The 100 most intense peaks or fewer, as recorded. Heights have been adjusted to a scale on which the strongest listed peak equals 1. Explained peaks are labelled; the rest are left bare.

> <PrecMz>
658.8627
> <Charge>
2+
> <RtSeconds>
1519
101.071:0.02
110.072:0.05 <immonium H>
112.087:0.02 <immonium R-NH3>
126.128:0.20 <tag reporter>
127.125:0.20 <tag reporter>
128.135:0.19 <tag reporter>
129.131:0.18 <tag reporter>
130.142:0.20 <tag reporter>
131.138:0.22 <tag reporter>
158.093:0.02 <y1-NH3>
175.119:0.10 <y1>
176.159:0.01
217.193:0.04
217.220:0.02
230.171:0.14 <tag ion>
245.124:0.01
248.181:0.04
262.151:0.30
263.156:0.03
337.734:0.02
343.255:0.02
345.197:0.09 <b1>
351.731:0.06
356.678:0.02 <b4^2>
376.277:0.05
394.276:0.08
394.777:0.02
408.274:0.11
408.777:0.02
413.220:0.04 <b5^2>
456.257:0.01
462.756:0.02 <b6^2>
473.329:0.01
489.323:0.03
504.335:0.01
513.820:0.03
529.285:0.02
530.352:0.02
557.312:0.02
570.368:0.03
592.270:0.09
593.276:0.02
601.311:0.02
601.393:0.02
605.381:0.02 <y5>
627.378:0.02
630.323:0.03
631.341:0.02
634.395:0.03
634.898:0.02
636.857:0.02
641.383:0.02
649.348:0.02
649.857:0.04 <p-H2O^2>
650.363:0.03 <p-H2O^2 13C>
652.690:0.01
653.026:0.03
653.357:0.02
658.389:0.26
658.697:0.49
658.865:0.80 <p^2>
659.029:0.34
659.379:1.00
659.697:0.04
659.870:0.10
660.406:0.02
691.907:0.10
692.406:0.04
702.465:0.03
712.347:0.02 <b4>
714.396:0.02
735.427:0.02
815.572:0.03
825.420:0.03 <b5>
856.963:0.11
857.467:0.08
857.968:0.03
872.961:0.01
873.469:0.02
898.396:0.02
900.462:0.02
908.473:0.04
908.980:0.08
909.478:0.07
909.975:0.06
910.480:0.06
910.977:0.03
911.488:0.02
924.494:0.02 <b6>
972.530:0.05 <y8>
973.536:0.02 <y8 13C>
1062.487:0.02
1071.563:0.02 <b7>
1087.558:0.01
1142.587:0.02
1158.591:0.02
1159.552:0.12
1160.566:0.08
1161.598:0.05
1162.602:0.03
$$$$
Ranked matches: {"(tmt)-DHTEIVFAR": "99%"}
PTMs: a TMT 6/10/11-plex tag on the N-terminus; Elemental formula: C56[13C]4H94N15[15N]O17; Calculated mass: 1315.7087 Da; Explained intensity: 36%; Backbone bonds with an ion: 6 of 8; From protein: Sodium/potassium-transporting ATPase subunit alpha-2 (Atp1a2, P06686); Protein's organism: Rattus norvegicus; Observed mass: 1315.711 Da

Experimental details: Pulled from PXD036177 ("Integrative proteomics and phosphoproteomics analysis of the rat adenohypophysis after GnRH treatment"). The sample under study is from Rattus norvegicus. Sample details: material: adenohypophysis; multiplexed conditions: negative control and GnRH (gonadorelin) treated. The digest was prepared with trypsin. Mass spectrometer: Q Exactive HF. Fragmentation method: HCD.